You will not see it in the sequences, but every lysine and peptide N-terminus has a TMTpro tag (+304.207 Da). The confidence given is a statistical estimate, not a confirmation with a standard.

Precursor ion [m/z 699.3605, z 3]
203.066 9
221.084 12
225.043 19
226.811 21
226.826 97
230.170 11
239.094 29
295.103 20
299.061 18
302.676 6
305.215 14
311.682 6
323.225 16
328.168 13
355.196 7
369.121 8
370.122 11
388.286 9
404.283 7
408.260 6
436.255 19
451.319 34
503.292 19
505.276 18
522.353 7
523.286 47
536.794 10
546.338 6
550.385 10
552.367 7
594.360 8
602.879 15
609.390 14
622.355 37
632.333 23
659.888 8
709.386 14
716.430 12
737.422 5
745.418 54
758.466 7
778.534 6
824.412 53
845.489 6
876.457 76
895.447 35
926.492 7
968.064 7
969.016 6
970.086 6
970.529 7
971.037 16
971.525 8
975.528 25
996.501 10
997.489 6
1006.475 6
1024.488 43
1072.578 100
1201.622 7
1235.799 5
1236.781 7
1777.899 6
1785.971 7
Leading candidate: MSVSDAEPVMLEQISR [almost certain]
Modified residues: only the fixed ones | Calculated monoisotopic mass: 2095.0614 Da | Error: -0.8 ppm | Residues whose order the peaks leave open: Q13-R16
Assignments:
internal SD	203.066
tag ion	305.215
internal PVM	328.168
a1	408.260
b1	436.255
y4	503.292
b2-18	505.276
b2	523.286
y9(2+)	536.794
a3	594.360
b3	622.355
y5	632.333
b4	709.386
y6	745.418
b5	824.412
y7	876.457
b6	895.447
y8	975.528
a7	996.501
b7-18	1006.475
b7	1024.488
y9	1072.578
y10	1201.622

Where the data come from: Protein cleavage by trypsin. Acquisition was done on Orbitrap Fusion Lumos.